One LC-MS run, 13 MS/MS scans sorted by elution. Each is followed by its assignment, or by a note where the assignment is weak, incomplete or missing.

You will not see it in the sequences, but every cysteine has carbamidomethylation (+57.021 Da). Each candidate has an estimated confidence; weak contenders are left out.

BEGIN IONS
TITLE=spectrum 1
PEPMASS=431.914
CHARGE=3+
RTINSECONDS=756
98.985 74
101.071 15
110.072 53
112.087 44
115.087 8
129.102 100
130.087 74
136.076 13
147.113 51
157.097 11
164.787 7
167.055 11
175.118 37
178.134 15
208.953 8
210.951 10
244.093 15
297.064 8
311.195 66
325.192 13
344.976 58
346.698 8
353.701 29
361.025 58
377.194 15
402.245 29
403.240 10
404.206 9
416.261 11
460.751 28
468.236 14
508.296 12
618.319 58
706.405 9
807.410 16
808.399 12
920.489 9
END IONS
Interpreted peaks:
147.113,y1
325.192,b5^2
706.405,b6
353.701,b6^2
403.240,b7^2
920.489,b8
460.751,b8^2
129.102,y1-H2O
130.087,y1-NH3
101.071,immonium Q
110.072,immonium H
112.087,immonium R-NH3
Hits:
1. ILREHGVDQVK: 80%

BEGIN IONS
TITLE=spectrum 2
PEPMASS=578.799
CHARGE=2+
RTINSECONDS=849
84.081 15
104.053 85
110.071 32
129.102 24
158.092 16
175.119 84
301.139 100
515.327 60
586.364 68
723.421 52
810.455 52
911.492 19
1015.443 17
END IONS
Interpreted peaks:
175.119,y1
515.327,y5
586.364,y6
723.421,y7
810.455,y8
911.492,y9
158.092,y1-NH3
104.053,immonium M
110.071,immonium H
Hits:
1. GGMTSHAAVVAR: 99%
Formula: C47H81N17O15S
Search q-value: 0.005
Residues whose order the peaks leave open: G1-M3, A8-A11

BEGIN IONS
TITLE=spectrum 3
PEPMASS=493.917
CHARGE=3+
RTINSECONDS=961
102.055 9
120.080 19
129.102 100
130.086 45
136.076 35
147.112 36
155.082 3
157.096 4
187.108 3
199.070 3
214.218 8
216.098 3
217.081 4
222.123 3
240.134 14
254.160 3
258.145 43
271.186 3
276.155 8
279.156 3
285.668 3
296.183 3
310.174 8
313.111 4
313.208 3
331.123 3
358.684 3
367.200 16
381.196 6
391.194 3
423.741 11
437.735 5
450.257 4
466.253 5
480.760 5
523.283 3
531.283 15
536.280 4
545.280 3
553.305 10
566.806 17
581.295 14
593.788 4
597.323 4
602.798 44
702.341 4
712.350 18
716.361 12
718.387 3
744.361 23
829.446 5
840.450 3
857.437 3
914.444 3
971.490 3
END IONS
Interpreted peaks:
147.112,y1
276.155,y2
313.208,b2
381.196,b6^2
437.735,b7^2
466.253,b8^2
545.280,b10^2
602.798,b11^2
129.102,y1-H2O
130.086,y1-NH3
258.145,y2-H2O
702.341,y7-NH3
296.183,b2-NH3
450.257,b4-NH3
581.295,b5-NH3
744.361,b6-NH3
857.437,b7-NH3
971.490,b9-NH3
536.280,b10-H2O^2
593.788,b11-H2O^2
155.082,int PG
199.070,int TD-H2O
216.098,int GGT
217.081,int TD
254.160,int RP
331.123,int GGTD
391.194,int YIGG
102.055,immonium E
136.076,immonium Y
Hits:
1. RRPGMYIGGTDEK: 95%
Formula: C62H102N20O20S
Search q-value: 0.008
Residues whose order the peaks leave open: P3-Y6, G9-T10

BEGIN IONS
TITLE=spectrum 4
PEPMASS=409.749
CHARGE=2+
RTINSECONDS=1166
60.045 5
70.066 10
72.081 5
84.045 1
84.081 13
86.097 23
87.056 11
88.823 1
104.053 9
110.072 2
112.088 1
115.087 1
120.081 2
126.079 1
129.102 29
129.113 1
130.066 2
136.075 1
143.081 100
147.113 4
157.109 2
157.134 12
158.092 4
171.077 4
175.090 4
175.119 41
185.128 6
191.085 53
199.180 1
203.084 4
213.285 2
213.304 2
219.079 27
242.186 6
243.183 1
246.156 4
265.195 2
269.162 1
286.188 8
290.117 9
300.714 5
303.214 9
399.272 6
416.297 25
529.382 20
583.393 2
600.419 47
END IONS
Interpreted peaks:
175.119,y1
303.214,y2
416.297,y3
529.382,y4
265.195,y4^2
203.084,b2
290.117,b3
157.109,y1-H2O
158.092,y1-NH3
286.188,y2-NH3
399.272,y3-NH3
175.090,a2
60.045,immonium S
84.081,immonium K-NH3
86.097,immonium L/I
104.053,immonium M
112.088,immonium R-NH3
129.113,immonium R
Hits:
1. MASLLKR: 80%

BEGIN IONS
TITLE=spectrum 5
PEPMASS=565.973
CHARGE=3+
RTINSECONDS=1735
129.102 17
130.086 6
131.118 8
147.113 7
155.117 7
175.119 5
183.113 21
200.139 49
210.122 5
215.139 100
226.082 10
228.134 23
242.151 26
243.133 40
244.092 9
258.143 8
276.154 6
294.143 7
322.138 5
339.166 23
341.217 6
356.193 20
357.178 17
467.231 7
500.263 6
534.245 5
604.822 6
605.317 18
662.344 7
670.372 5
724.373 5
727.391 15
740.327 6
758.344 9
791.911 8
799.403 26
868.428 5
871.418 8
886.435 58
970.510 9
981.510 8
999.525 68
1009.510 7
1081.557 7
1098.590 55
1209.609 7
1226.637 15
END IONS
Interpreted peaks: none made
Hits: no reliable match

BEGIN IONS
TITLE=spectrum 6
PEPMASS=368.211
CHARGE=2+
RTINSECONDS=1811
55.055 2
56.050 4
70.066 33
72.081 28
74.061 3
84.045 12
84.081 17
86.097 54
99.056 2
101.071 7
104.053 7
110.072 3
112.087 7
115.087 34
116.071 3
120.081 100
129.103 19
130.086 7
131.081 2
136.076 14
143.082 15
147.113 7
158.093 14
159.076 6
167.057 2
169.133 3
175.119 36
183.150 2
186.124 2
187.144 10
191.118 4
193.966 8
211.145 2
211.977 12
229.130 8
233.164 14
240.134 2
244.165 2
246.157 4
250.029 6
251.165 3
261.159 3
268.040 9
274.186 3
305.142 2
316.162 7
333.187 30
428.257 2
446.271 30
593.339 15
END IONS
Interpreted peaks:
175.119,y1
246.157,y2
333.187,y3
446.271,y4
593.339,y5
143.082,b2
158.093,y1-NH3
229.130,y2-NH3
316.162,y3-NH3
428.257,y4-H2O
115.087,a2
131.081,int SA-CO
159.076,int SA
233.164,int FL-CO
261.159,int FL
86.097,immonium L/I
112.087,immonium R-NH3
120.081,immonium F
Hits:
1. AAFLSAR: 85%
Formula: C33H54N10O9
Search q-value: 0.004
Residues whose order the peaks leave open: none

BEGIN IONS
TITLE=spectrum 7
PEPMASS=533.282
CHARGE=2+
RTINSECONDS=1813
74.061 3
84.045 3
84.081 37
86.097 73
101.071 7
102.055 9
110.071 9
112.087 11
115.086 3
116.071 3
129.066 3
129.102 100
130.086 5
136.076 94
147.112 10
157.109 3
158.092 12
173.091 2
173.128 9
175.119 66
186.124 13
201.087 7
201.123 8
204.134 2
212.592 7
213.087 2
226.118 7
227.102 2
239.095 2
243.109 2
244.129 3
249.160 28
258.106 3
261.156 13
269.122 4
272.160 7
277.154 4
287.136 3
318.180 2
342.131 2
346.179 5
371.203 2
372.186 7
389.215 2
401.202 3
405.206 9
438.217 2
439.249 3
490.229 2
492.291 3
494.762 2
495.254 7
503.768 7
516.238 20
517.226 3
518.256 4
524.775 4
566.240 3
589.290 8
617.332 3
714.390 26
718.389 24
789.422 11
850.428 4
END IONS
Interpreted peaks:
147.112,y1
261.156,y2
389.215,y3
518.256,y4
589.290,y5
789.422,y7
277.154,b2
129.102,y1-H2O
130.086,y1-NH3
244.129,y2-NH3
371.203,y3-H2O
372.186,y3-NH3
346.179,b3-H2O
249.160,a2
524.775,prec-NH3^2
272.160,int SLA
401.202,int SLAE
84.045,immonium E-H2O
84.081,immonium K-NH3
86.097,immonium L/I
101.071,immonium Q
102.055,immonium E
136.076,immonium Y
Hits:
1. LYSLAEQNK: 90%
Formula: C47H76N12O16
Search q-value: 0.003
Residues whose order the peaks leave open: L1-Y2, S3-L4

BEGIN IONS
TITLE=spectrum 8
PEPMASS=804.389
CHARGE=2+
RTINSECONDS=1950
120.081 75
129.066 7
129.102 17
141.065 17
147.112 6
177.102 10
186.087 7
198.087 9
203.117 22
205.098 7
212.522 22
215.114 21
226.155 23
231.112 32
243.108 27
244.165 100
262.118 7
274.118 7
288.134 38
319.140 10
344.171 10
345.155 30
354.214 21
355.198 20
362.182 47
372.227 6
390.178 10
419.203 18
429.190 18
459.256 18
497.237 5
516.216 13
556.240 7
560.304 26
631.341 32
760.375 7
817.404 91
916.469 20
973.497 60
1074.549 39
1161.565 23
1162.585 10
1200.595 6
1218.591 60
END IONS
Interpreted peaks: none made
Hits: unknown

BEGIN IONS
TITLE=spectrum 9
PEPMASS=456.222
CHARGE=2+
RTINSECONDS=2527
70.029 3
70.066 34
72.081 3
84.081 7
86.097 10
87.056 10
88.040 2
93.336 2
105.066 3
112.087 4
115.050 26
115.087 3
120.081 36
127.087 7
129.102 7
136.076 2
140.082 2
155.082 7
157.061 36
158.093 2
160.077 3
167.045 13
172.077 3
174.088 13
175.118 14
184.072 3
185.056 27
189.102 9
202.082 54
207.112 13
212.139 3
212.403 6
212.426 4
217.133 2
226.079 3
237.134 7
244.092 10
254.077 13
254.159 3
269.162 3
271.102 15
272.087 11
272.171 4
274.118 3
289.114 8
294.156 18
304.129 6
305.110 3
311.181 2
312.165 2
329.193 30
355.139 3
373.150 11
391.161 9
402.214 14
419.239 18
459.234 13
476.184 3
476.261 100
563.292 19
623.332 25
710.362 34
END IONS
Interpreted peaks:
419.239,y3
476.261,y4
623.332,y5
312.165,y5^2
710.362,y6
202.082,b2
289.114,b3
402.214,y3-NH3
459.234,y4-NH3
184.072,b2-H2O
185.056,b2-NH3
271.102,b3-H2O
272.087,b3-NH3
174.088,a2
127.087,int GP-CO
155.082,int GP
254.159,int PR
311.181,int GPR
70.066,immonium P
87.056,immonium N
112.087,immonium R-NH3
120.081,immonium F
Hits:
1. SNSFGPRF: 70%

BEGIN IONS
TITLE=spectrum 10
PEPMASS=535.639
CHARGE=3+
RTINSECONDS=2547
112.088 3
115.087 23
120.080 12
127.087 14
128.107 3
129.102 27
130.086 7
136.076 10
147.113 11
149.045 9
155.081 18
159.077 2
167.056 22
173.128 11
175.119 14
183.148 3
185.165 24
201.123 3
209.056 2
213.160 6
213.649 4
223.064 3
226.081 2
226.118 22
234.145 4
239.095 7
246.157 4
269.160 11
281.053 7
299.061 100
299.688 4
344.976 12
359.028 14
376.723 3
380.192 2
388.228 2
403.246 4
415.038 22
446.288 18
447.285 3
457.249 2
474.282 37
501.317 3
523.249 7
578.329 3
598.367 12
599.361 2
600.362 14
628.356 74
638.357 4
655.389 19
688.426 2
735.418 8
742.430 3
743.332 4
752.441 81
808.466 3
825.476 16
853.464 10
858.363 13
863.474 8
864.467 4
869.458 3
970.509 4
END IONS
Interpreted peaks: none made
Hits: no confident match

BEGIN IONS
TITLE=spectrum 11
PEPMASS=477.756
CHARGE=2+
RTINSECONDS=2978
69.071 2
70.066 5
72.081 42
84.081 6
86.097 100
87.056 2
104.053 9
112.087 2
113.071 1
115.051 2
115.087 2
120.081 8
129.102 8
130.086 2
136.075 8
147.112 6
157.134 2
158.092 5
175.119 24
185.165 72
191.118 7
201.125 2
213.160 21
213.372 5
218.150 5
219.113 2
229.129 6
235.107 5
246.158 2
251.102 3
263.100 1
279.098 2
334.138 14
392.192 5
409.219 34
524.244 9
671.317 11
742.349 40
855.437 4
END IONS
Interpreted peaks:
175.119,y1
246.158,y2
742.349,y6
855.437,y7
213.160,b2
158.092,y1-NH3
229.129,y2-NH3
185.165,a2
191.118,int FA-CO
201.125,int IS
219.113,int FA
235.107,int SF
263.100,int FD
334.138,int DFA
72.081,immonium V
86.097,immonium L/I
112.087,immonium R-NH3
120.081,immonium F
Hits:
1. VISFDFAR: 45%

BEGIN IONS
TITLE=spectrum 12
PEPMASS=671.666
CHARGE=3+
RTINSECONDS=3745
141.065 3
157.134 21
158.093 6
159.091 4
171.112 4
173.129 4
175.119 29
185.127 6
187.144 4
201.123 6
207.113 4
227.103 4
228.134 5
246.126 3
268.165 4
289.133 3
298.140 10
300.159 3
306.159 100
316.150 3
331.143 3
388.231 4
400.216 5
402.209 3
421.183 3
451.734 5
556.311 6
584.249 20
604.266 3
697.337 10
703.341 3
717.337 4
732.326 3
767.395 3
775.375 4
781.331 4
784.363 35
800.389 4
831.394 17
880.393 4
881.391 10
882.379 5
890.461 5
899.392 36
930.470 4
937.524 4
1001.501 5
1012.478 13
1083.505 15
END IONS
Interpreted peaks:
175.119,y1
306.159,y2
421.183,y3
584.249,y4
697.337,y5
784.363,y6
899.392,y7
1012.478,y8
1083.505,y9
400.216,b4
556.311,b6
703.341,b7
831.394,b9
930.470,b10
1001.501,b11
158.093,y1-NH3
289.133,y2-NH3
881.391,y7-H2O
882.379,y7-NH3
268.165,b3-NH3
157.134,int AI-CO
171.112,int VA
173.129,int SI-CO
185.127,int AI
201.123,int SI
228.134,int AGV
298.140,int IDS-H2O
316.150,int IDS
Hits:
1. VKGDVGM(+15.99)AGVAIDSIYDMR: 99%
Formula: C85H141N23O29S2
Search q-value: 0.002
Residues whose order the peaks leave open: V1-D4, V5-G6, A8-G9

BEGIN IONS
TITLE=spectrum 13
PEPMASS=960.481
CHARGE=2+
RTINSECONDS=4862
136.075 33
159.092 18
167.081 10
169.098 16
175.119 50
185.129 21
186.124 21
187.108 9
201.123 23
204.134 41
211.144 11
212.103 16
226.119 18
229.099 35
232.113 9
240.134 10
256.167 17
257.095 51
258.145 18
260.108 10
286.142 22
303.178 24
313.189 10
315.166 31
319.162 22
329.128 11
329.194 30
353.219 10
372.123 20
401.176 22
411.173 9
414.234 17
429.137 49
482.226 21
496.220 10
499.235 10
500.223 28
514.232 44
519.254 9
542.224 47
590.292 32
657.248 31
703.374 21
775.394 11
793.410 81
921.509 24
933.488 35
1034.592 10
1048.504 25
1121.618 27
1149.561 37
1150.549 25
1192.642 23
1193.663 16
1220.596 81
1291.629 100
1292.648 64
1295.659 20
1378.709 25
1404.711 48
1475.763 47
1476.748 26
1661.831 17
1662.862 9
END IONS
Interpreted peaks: none made
Hits: unidentified

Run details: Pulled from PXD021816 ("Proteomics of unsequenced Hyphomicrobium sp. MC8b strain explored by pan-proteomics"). The sample analysed here came from Hyphomicrobium sp. MC8b. Protease used: trypsin. MS used: Q Exactive HF.